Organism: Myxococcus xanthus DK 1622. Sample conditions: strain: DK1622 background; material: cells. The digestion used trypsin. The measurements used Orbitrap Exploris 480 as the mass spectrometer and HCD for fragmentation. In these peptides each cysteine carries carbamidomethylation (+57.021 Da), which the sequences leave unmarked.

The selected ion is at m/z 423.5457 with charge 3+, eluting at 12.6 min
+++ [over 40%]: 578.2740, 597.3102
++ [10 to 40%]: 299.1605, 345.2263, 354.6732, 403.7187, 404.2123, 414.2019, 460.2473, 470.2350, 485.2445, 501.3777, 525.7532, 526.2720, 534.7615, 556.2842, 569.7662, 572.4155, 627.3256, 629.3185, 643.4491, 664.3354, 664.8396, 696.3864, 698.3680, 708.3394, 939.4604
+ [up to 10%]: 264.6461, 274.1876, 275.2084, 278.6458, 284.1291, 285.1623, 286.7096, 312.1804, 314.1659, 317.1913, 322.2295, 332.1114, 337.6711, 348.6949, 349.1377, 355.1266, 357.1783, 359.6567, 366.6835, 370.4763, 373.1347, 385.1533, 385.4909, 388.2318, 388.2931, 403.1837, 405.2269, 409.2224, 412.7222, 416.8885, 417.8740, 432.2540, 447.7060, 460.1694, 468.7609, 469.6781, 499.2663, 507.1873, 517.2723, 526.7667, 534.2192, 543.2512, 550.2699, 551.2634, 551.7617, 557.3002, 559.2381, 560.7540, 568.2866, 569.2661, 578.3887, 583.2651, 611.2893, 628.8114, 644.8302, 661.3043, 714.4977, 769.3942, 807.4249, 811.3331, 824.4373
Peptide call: LSEDQVHDAVR (99%)
Theoretical neutral mass: 1267.6157 Da; Error: -0.3 ppm; Intensity explained: 46%; Bond coverage: 9 of 10; Species: Myxococcus xanthus; Cleavage: one end was not made by the enzyme; Order taken from the database: V10-R11
Fragment annotation: 578.2740: y_10++, 597.3102: y_5+, 696.3864: y_6+, 460.2473: y_4+, 470.2350: y_8++, 525.7532: y_9-H2O++, 345.2263: y_3+, 939.4604: y_8+, 404.2123: y_7-NH3++, 534.7615: y_9++, 299.1605: y_5++, 403.7187: y_7-H2O++, 569.7662: y_10-NH3++, 274.1876: y_2+, 824.4373: y_7+, 332.1114: int SED, 460.1694: int SEDQ, 348.6949: y_6++, 569.2661: y_10-H2O++, 373.1347: int EDQ, 412.7222: y_7++, 417.8740: prec-NH3+++, 355.1266: int EDQ-H2O, 807.4249: y_7-NH3+